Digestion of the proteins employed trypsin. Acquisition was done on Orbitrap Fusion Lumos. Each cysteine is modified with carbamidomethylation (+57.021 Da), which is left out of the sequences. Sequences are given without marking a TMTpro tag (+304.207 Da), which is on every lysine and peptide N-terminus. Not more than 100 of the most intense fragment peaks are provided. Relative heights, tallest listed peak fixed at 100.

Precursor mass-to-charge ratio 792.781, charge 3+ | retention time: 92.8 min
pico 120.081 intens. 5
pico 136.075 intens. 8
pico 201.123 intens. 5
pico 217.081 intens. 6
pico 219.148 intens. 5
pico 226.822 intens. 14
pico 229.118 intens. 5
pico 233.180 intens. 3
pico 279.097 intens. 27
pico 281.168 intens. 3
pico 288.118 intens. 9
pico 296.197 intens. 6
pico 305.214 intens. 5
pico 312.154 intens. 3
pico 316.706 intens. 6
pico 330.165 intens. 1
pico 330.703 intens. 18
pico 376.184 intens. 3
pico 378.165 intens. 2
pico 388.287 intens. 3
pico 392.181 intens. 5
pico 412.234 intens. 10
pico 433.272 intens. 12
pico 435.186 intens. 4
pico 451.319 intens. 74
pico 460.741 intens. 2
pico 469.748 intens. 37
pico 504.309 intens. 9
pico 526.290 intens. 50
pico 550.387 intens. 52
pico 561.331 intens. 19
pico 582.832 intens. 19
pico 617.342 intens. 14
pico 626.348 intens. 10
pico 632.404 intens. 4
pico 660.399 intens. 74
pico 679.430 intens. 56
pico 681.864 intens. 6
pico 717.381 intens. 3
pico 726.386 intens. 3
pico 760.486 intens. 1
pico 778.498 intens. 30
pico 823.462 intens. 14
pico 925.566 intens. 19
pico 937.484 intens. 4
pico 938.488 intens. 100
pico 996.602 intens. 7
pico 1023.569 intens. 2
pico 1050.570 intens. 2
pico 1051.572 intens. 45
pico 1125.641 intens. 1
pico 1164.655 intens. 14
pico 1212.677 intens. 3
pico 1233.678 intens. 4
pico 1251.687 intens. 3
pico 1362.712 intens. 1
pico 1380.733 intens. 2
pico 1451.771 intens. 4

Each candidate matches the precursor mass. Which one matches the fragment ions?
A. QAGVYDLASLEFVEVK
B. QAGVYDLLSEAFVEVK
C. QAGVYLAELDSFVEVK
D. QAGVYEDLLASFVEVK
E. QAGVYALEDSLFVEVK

Option B. In terms of matched b and y ions, the counts are 13 for A, 19 for B, 11 for C, 11 for D and 11 for E.

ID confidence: 0.99
Fragment ions: y1 at 451.319; y2 at 550.387; y3 at 679.430; y4 at 778.498; y5 at 925.566; y6 at 996.602; y7 at 1125.641; y8 at 1212.677; b1 at 433.272; b2 at 504.309; b3 at 561.331; b4 at 660.399; b5 at 823.462; b6 at 938.488; b7 at 1051.572; b8 at 1164.655; b9 at 1251.687; b10 at 1380.733; b11 at 1451.771; y4-H2O at 760.486; b9-H2O at 1233.678; b10-H2O at 1362.712; a4 at 632.404; LS internal at 201.123; SE internal at 217.081; DL internal at 229.118; YD internal at 279.097; SEA internal at 288.118; LSE-H2O internal at 312.154; LSE internal at 330.165; FVE internal at 376.184; VYD internal at 378.165; YDL internal at 392.181; GVYD internal at 435.186; Imm-F at 120.081; Imm-Y at 136.075; whole tag at 305.214